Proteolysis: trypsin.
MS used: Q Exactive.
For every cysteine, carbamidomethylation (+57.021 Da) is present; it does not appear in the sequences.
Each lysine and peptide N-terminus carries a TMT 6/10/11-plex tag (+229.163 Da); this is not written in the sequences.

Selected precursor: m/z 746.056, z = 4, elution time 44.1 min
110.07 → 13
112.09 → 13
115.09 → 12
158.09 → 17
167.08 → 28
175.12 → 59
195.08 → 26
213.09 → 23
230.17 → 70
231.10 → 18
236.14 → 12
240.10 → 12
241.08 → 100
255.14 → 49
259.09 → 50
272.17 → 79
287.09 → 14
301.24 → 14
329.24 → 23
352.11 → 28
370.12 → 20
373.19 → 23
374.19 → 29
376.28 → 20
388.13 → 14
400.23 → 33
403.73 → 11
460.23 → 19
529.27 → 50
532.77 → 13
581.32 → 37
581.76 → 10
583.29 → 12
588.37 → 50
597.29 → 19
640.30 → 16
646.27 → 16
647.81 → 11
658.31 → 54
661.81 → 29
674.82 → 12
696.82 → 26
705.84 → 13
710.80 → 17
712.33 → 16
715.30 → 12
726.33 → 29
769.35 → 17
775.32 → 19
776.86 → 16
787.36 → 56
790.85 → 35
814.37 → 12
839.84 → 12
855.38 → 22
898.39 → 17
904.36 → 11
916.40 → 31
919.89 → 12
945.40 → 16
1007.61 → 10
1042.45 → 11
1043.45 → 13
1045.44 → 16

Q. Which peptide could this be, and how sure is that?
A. VHDRS[Phospho]EEEEEEEEEEEEEQPR
Estimated confidence: 99%

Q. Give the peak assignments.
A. 241.08 is internal EE-18, 272.17 is y2, 230.17 is intact tag, 175.12 is y1, 787.36 is y6, 658.31 is y5, 529.27 is y4, 259.09 is internal EE, 255.14 is y2-17, 581.32 is b3, 790.85 is b11-98^2+, 400.23 is y3, 916.40 is y7, 726.33 is b10-98^2+, 661.81 is b9-98^2+, 329.24 is b1, 855.38 is b12-98^2+, 370.12 is internal EEE-18, 597.29 is b8-98^2+, 775.32 is b10^2+, 231.10 is internal EE-28, 710.80 is b9^2+, 158.09 is y1-17, 898.39 is y7-18, 769.35 is y6-18, 646.27 is b8^2+, 640.30 is y5-18, 1045.44 is y8, 301.24 is a1, 388.13 is internal EEE, 532.77 is b7-98^2+, 112.09 is imm(R-17), 110.07 is imm(H), 919.89 is b13-98^2+, 839.84 is b11^2+, 904.36 is b12^2+, 403.73 is b5-98^2+, 581.76 is b7^2+

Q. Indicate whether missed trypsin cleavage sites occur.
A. After R4; 1 in total.